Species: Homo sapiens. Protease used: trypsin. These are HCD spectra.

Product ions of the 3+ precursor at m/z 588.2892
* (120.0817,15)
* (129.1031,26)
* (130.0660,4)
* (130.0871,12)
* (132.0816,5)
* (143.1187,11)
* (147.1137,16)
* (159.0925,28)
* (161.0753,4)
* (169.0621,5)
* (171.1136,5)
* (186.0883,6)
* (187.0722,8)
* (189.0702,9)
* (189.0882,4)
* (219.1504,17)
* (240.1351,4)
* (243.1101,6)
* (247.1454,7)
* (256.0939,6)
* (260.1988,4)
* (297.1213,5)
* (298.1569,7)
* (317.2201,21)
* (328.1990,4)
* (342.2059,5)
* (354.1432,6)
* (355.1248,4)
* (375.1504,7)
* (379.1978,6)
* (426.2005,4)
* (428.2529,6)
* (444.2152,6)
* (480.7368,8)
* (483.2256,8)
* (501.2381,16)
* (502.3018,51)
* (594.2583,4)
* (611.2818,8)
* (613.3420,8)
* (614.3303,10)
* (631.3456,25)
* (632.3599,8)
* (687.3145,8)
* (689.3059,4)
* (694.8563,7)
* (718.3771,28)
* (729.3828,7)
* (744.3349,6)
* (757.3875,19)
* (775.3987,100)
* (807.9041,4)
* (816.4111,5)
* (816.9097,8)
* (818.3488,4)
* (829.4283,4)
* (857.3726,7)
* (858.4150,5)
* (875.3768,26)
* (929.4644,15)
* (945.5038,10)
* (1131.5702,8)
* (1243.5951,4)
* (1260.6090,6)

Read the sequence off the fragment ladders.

A neutral mass of 1761.846 Da follows from the precursor at m/z 588.2892 with charge 3+.

Stepping through the y ions from the C-terminus, beginning from water plus a proton (19.018):
y1 147.1137: +128.0959 = K
y2 260.1988: +113.0851 = L/I
y3 317.2201: +57.0213 = G
y5 502.3018: +185.0817 = a gap (could be A + N, or G + Q, in either order)
y6 631.3456: +129.0438 = E
y7 718.3771: +87.0315 = S
y8 775.3987: +57.0216 = G
y10 945.5038: +170.1051 = a gap (could be A + V, or G + L/I, in either order)
y 1131.5702: +186.0664 = a gap (could be W, or A + D, or E + G, in either order)
y 1260.6090: +129.0388 = E
Subtracting the last y ion from MH+: 502.24 = a gap of unknown composition

The b ions, taken from the N-terminus, build up from a proton (1.007):
b2 189.0702: +188.0629 = a gap (could be G + M, or S + T, in either order)
b3 375.1504: +186.0802 = W
b 689.3059: +314.1555 = a gap (could be K + W, or Q + W, in either order)
b 818.3488: +129.0429 = E
b 875.3768: +57.0280 = G

The complement of y 1260.6090 lies 128.10 from b 375.1504: K
The complement of y 1131.5702 lies 57.02 from b 689.3059: G
The complement of y 775.3987 lies 113.08 from b 875.3768: L/I

From these steps alone: <gap 188.0629>WKEGEGLGSE<gap 185.0817>GLK. Each L may be isoleucine.

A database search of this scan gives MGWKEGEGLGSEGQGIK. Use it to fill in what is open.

MG weighs 188.062, for the gap of 188.0629.
GQ weighs 185.080, for the gap of 185.0817.
Whole peptide: calculated 1761.836 Da, measured 1761.846.

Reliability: 99%
Fragment ions:
129.1031 → y1-H2O
130.0871 → y1-NH3
143.1187 → int GL-CO
147.1137 → y1
159.0925 → W immonium
161.0753 → a2
169.0621 → int EG-H2O
171.1136 → int GL
186.0883 → int GQ
187.0722 → int EG
189.0702 → b2
243.1101 → int GQG
260.1988 → y2
317.2201 → y3
375.1504 → b3
379.1978 → y8-H2O++
428.2529 → y4-NH3
502.3018 → y5
631.3456 → y6
689.3059 → b6
694.8563 → y14++
718.3771 → y7
757.3875 → y8-H2O
775.3987 → y8
816.4111 → y16++
816.9097 → y16++ isotope
818.3488 → b7
857.3726 → b8-H2O
875.3768 → b8
945.5038 → y10
1131.5702 → y12
1243.5951 → y13-NH3
1260.6090 → y13